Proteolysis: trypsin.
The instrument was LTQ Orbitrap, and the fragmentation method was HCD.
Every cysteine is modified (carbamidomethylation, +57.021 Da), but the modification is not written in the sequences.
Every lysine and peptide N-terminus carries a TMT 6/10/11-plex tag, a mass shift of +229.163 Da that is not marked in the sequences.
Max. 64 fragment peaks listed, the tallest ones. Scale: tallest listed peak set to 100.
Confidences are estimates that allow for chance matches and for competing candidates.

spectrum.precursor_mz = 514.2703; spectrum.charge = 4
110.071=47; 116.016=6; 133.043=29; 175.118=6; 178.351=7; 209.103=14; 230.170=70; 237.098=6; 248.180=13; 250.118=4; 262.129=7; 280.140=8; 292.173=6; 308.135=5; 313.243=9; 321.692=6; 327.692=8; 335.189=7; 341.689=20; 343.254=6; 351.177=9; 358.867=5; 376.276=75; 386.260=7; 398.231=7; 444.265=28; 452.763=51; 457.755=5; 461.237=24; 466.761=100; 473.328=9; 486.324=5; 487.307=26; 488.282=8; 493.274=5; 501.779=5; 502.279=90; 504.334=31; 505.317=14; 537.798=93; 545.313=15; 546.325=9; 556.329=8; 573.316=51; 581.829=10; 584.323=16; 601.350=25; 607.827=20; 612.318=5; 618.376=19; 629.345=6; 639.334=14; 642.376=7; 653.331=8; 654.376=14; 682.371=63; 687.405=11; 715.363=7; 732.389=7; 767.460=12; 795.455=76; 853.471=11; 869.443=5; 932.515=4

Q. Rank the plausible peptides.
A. {"VDTHIHAAACMNQK": "very strong, 99%"}

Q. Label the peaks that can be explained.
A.
y1 +K: 376.276
y2 +Q: 504.334
y3 +N: 618.376
b2 +VD: 444.265
b3 +T: 545.313
b4 +H: 682.371
b4 2+: 341.689
b5 +I: 795.455
b5 2+: 398.231
b6 +H: 932.515
b6 2+: 466.761
b7 2+ +A: 502.279
b7 3+: 335.189
b8 2+ +A: 537.798
b8 3+: 358.867
b9 2+ +A: 573.316
b10 2+ +C: 653.331
y2-H2O: 486.324
y2-NH3: 487.307
y3-NH3: 601.350
y4-NH3: 732.389
b6-H2O 2+: 457.755
b7-H2O 2+: 493.274
a4: 654.376
a5: 767.460
int HA: 209.103
int HAA: 280.140
int HAAA: 351.177
immonium H: 110.071
immonium C(cam): 133.043
tag ion: 230.170

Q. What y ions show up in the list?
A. y1, y2 and y3.

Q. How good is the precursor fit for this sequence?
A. Calculated m/z 514.2724 implies an error of -4.0 ppm.

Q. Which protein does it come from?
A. AMP deaminase 1 (AMPD1, P23109, Homo sapiens), residues 300 to 313 (other genes whose proteins hold it: 3).

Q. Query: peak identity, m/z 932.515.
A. Peak m/z 932.515 -> b6: the first 6 residues (VDTHIH), charge 1+.